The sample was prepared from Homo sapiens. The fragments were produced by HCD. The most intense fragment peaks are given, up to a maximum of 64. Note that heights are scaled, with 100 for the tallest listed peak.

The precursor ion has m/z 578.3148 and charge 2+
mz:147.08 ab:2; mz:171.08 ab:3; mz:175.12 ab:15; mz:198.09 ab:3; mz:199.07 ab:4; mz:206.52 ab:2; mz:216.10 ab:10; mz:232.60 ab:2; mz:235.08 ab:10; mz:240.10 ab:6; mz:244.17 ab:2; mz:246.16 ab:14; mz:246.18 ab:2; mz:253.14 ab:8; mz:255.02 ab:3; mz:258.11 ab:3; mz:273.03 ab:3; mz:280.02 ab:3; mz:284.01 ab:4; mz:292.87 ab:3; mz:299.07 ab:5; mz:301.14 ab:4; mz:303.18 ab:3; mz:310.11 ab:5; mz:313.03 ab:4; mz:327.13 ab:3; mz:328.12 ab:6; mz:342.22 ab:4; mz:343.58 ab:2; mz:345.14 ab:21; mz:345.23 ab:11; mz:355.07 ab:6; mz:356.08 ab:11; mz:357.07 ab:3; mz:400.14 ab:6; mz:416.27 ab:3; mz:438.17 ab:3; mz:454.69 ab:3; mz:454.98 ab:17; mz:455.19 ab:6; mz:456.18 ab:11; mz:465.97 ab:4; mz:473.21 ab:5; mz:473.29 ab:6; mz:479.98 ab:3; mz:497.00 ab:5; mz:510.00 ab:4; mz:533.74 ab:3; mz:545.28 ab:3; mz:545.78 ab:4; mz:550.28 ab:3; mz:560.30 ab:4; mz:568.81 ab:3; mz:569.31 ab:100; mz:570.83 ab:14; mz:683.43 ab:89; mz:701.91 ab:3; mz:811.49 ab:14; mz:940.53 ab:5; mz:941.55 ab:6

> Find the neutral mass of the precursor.
(m/z − 1.00728) × 2 = 1154.615 Da.

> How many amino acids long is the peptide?
Number of residues: 10.

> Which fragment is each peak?
175.12: y1 +R; 246.16: y2 +A; 345.23: y3 +V; 473.29: y4 +Q; 683.43: y6 +PL; 342.22: y6 2+; 811.49: y7 +Q; 940.53: y8 +E; 216.10: b2 +QS; 345.14: b3 +E; 198.09: b2-H2O; 199.07: b2-NH3; 327.13: b3-H2O; 328.12: b3-NH3; 455.19: b4-H2O; 569.31: prec-H2O 2+; 240.10: internal EQ-H2O; 258.11: internal EQ

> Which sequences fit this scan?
{"QSEQPLQVAR": 0.99}

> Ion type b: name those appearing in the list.
b2 and b3.